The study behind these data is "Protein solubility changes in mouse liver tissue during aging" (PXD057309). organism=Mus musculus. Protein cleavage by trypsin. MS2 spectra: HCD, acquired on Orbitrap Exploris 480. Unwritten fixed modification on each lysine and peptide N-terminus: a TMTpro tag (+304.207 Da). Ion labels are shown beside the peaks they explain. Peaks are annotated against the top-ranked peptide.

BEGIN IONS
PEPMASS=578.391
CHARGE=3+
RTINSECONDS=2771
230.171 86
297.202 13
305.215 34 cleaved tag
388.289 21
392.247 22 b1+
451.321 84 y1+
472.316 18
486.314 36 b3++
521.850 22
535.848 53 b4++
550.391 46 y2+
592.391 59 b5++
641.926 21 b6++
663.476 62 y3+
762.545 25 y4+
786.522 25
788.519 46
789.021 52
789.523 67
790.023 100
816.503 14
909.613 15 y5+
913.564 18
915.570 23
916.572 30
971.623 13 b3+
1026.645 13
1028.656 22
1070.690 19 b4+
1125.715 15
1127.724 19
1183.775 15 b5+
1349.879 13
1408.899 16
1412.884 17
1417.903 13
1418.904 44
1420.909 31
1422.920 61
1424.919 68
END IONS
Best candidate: SKFVLVK
Posterior probability: 99%
Theoretical neutral mass: 1732.1433 Da; Explained intensity: 37%; Bonds covered: 6 of 6; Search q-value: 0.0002; Protein's organism: Mus musculus; Measured neutral mass: 1732.151 Da